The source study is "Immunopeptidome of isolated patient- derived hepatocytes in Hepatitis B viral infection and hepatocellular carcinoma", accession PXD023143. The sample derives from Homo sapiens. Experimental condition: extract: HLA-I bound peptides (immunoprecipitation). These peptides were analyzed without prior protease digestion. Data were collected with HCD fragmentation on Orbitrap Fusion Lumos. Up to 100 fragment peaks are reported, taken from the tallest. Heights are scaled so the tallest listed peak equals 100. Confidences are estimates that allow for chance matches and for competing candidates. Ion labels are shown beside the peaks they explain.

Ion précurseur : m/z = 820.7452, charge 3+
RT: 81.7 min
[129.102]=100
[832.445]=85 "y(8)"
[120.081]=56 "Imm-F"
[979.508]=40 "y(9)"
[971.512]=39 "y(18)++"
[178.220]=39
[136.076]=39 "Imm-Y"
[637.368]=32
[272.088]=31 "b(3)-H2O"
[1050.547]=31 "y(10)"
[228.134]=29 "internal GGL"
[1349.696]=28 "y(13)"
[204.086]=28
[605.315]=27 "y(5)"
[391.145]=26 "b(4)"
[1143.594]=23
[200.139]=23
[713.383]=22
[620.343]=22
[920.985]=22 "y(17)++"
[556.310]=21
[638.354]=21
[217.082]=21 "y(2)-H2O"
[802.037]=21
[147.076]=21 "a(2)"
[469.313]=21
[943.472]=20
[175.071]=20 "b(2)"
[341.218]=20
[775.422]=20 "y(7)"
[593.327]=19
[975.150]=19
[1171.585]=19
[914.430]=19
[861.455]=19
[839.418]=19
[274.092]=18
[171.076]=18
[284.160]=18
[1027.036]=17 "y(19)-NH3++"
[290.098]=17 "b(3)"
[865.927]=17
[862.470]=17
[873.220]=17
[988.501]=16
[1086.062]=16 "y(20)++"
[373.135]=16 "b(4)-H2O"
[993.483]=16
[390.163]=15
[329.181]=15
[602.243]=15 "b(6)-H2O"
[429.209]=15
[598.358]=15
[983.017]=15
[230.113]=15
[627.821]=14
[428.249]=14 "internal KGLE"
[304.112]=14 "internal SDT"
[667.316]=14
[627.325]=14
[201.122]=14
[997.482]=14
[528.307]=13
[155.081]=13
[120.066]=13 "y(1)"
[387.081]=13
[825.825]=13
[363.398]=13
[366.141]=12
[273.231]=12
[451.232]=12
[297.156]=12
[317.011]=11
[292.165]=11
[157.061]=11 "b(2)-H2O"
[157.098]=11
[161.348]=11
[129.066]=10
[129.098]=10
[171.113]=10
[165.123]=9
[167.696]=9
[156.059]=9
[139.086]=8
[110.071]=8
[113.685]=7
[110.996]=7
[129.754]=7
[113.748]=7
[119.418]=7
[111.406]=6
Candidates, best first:
- SSDTQTSLYKGLEAFGGLKLEDT, 99%
Chemical formula: C107H170N26O40 | Calculated monoisotopic mass: 2459.2068 Da | Mass error: +2.8 ppm | Bond coverage: 12 of 22 | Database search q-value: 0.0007 | Neutral mass: 2459.214 Da | Residues whose order the peaks leave open: S7-K10, G11-E13, G17-L18, K19-D22